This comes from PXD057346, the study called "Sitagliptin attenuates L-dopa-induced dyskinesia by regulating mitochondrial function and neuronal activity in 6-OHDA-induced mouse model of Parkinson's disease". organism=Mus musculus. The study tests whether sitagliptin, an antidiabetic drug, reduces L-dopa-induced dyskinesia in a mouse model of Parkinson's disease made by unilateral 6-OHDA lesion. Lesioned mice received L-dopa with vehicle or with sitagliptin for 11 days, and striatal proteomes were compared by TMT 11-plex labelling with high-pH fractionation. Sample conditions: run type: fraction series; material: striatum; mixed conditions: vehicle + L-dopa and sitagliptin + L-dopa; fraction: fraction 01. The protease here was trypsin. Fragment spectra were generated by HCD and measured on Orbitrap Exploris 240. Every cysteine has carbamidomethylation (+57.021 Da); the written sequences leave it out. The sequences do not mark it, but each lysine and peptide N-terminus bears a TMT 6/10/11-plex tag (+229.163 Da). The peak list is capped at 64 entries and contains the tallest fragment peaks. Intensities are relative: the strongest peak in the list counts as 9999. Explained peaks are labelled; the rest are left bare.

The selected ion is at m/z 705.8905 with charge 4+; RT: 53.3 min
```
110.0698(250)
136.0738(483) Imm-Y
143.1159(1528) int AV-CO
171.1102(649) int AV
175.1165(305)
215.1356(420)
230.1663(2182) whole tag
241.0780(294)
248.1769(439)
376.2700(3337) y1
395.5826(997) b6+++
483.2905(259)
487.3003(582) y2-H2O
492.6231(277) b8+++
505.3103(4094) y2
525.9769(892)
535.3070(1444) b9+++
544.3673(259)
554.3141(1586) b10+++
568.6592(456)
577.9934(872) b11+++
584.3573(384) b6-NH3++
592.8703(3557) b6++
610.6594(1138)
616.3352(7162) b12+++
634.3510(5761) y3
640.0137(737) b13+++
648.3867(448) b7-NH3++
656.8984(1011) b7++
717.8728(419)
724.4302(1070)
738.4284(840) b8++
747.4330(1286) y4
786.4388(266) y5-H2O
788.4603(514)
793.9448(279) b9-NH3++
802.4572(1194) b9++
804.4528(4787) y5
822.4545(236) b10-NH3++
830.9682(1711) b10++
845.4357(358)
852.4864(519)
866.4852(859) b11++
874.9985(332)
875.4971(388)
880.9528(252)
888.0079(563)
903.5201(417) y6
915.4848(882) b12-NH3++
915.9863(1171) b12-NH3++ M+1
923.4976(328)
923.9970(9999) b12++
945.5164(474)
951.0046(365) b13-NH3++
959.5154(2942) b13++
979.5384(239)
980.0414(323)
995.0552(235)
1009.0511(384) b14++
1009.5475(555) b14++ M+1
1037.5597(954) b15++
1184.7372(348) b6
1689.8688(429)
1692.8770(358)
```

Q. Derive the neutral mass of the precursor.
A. Computed: 2819.533 Da. Method: (m/z − 1.00728) × 4.

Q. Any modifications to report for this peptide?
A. The answer is no.

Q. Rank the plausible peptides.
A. NKVRIDQYQGADAVGLEEK - near certain, 99%

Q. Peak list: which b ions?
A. b6, b7, b8, b9, b10, b11, b12, b13, b14 and b15.

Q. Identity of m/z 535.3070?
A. The identity of the m/z 535.3070 peak is b9+++: the first 9 residues (NKVRIDQYQ), charge 3+.